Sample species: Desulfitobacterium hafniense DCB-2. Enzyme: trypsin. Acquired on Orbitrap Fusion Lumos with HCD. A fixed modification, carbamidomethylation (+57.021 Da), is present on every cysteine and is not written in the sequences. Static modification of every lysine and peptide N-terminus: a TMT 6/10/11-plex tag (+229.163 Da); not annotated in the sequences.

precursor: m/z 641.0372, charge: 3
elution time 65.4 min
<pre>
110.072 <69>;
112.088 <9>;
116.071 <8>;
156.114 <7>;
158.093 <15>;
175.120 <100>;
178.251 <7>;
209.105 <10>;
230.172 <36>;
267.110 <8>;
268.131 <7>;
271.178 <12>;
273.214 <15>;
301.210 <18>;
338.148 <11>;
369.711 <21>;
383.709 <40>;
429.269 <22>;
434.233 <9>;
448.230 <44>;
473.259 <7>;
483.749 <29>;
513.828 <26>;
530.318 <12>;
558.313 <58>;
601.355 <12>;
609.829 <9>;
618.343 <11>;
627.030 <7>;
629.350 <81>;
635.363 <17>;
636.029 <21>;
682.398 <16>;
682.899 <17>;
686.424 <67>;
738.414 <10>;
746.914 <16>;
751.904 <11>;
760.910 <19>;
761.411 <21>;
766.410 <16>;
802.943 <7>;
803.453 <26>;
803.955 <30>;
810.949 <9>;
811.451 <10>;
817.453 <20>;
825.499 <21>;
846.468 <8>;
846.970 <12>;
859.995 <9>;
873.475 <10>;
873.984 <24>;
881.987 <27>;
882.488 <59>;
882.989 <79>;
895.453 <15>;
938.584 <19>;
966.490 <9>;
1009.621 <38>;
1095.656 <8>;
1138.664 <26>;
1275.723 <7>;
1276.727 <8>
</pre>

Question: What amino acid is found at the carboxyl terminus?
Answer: Arginine (R).

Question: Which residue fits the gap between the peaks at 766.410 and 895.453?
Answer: For a gap of 129.043, the match is glutamate (E), with residue mass 129.043.

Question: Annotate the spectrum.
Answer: 175.120: y1 +R; 686.424: y6; 513.828: y9^2 +AIR; 682.398: y12^2 +AHE; 746.914: y13^2 +E; 810.949: y14^2 +Q; 301.210: b1 +A; 429.269: b2 +Q; 558.313: b3 +E; 629.350: b4 +A; 766.410: b5 +H; 383.709: b5^2; 895.453: b6 +E; 448.230: b6^2; 966.490: b7 +A; 483.749: b7^2; 618.343: b9^2 +IR; 760.910: b12^2 +PTS; 817.453: b13^2 +I; 158.093: y1-17; 271.178: y2-17; 825.499: y7-17; 938.584: y8-17; 1009.621: y9-17; 1138.664: y10-17; 1275.723: y11-17; 738.414: y13-17^2; 609.829: b9-17^2; 751.904: b12-18^2; 273.214: a1; 530.318: a3; 601.355: a4; 635.363: parent-17^3; 209.105: int. AH; 267.110: int. HE; 338.148: int. EAH; 110.072: imm(H); 112.088: imm(R-17); 230.172: whole tag; 682.899: y12^2 M+1; 761.411: b12^2 M+1; 811.451: y14^2 M+1; 1276.727: y11-17 M+1

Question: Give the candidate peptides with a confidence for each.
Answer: AQEAHEAIRPTSILR 99%

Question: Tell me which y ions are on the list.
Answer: y1, y6, y9, y12, y13 and y14.

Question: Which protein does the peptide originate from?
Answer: DNA topoisomerase 1 (topA, B8FRH3), residues 340 to 354.

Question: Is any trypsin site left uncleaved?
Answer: No missed cleavages.